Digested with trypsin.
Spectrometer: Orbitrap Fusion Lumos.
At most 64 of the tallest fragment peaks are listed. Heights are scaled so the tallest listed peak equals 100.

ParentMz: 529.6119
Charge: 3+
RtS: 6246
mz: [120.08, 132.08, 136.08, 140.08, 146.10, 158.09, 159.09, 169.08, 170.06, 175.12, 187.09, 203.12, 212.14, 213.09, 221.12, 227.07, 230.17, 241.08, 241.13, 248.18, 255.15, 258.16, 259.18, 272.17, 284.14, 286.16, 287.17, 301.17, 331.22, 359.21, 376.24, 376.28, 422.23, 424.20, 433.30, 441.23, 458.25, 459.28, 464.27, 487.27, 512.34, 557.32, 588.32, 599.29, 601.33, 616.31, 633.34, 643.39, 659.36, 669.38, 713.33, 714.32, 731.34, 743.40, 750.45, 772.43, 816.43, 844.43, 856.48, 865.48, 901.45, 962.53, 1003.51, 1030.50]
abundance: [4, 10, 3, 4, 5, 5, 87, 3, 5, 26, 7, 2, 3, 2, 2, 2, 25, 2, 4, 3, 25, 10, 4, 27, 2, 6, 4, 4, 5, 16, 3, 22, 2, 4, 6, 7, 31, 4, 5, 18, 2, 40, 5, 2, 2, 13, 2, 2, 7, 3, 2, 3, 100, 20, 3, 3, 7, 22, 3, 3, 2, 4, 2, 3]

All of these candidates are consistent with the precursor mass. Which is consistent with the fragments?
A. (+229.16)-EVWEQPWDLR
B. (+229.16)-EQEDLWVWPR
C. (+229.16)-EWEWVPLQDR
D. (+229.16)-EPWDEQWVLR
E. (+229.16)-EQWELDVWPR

B = (+229.16)-EQEDLWVWPR.

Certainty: 99%
Peak labels: 731.34 -> b4; 159.09 -> W immonium; 557.32 -> y4; 458.25 -> y3; 272.17 -> y2; 175.12 -> y1; 230.17 -> intact tag; 255.15 -> y2-NH3; 844.43 -> b5; 743.40 -> y5; 487.27 -> b2; 359.21 -> b1; 616.31 -> b3; 258.16 -> WV-CO internal; 816.43 -> a5; 441.23 -> y3-NH3; 286.16 -> WV internal; 588.32 -> a3; 158.09 -> y1-NH3; 331.22 -> a1; 459.28 -> a2; 856.48 -> y6; 714.32 -> b4-NH3; 1030.50 -> b6; 599.29 -> b3-NH3; 284.14 -> WP internal; 221.12 -> y3-NH3++; 713.33 -> b4-H2O